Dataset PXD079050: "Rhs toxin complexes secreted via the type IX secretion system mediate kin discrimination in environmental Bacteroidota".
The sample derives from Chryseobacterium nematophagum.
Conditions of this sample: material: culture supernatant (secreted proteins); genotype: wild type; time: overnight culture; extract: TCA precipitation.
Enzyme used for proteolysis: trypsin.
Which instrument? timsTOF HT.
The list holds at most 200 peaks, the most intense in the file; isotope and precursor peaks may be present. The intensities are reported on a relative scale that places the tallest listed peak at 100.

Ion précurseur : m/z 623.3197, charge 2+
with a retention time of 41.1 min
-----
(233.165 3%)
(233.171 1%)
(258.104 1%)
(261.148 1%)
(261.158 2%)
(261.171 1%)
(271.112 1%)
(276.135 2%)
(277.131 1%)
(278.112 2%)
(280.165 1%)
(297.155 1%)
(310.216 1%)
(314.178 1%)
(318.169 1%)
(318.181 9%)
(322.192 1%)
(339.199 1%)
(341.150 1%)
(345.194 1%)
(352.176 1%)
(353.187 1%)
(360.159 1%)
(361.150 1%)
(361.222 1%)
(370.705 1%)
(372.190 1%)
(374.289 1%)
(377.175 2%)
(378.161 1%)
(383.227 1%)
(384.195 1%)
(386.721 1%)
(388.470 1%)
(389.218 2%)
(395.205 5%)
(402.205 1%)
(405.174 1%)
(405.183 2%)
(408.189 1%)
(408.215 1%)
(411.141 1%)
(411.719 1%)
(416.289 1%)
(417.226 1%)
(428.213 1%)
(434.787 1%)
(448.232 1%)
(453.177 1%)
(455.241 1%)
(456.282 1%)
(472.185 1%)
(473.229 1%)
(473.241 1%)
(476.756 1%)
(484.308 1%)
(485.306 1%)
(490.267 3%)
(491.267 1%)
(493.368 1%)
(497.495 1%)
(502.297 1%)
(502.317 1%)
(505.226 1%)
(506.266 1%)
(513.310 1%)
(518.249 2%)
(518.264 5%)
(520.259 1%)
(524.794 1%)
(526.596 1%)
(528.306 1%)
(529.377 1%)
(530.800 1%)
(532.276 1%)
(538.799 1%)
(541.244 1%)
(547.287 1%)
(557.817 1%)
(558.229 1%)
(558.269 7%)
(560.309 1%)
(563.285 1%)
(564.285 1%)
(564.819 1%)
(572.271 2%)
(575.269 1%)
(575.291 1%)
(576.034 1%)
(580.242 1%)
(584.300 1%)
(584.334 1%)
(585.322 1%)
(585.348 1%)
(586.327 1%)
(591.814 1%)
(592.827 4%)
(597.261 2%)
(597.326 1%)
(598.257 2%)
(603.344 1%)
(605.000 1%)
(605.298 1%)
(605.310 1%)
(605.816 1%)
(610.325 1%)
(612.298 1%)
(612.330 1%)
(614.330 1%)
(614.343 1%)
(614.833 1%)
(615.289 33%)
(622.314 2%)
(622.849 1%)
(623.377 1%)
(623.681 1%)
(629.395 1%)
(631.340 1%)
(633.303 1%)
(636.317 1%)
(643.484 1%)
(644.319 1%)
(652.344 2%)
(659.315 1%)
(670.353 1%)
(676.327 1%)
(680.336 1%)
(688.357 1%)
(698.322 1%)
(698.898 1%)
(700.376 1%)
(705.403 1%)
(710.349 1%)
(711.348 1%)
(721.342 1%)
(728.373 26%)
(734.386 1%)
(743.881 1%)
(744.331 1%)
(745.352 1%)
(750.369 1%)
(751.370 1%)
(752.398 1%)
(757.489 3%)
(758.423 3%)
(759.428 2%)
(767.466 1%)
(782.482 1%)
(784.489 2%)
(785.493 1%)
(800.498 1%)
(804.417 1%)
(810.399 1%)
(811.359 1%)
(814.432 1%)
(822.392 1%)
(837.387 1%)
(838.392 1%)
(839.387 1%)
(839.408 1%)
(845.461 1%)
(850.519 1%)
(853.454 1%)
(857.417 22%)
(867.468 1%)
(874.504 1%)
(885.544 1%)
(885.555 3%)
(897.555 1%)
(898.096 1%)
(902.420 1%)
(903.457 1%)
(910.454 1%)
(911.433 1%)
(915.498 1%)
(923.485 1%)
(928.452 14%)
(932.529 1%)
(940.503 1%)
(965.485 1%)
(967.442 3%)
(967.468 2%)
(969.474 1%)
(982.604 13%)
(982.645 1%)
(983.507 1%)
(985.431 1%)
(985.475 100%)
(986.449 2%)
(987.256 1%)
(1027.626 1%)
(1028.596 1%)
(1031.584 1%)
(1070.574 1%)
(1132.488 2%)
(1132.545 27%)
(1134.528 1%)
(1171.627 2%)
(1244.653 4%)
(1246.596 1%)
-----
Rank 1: IFGAELGYGYR - firm
Modified residues: none | Share of listed intensity explained: 63% | Bonds covered: 8 of 10 | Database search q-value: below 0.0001 | Precursor neutral mass: 1244.625 Da | Order taken from the database: G9-R11
Interpreted peaks: 395.205 = y3, 558.269 = y4, 615.289 = y5, 728.373 = y6, 857.417 = y7, 928.452 = y8, 985.475 = y9, 1132.545 = y10, 261.158 = b2, 318.181 = b3, 389.218 = b4, 518.264 = b5, 631.340 = b6, 541.244 = y4-NH3, 598.257 = y5-NH3, 711.348 = y6-NH3, 839.408 = y7-H2O, 911.433 = y8-NH3, 967.468 = y9-H2O, 670.353 = b7-H2O, 233.165 = a2, 361.222 = a4, 490.267 = a5, 276.135 = internal-FGA, 278.112 = internal-GYG, 405.174 = internal-FGAE, 491.267 = a5 isotope